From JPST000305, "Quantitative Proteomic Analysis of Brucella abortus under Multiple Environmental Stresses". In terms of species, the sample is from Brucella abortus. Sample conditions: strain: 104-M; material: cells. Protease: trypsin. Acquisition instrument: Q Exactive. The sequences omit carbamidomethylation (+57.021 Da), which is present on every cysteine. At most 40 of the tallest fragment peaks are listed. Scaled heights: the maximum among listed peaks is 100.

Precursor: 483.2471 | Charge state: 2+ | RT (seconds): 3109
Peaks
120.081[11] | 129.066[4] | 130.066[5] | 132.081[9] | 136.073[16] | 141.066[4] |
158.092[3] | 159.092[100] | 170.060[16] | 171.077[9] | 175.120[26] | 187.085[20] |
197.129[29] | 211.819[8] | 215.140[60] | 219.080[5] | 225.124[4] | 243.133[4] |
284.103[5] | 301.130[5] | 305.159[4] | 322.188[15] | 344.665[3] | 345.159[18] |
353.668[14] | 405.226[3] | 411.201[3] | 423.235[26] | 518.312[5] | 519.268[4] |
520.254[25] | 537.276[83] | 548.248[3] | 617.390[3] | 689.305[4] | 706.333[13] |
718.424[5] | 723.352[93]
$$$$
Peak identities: 120.081 (imm. F); 158.092 (y1-NH3); 159.092 (imm. W); 175.120 (y1); 215.140 (a2); 225.124 (b2-H2O); 243.133 (b2); 301.130 (int. WN); 305.159 (y2-NH3); 322.188 (y2); 353.668 (y5-NH3^2+); 405.226 (y3-H2O); 411.201 (b3-H2O); 423.235 (y3); 519.268 (y4-H2O); 520.254 (y4-NH3); 537.276 (y4); 706.333 (y5-NH3); 723.352 (y5)
Putative peptide: ELWNTFR (0.99)
Mods: none; Molecular formula: C45H64N12O12; Mass error: +3.1 ppm; Bonds covered: 5 of 6; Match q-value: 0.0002; Taxon: Brucella abortus; Neutral mass: 964.480 Da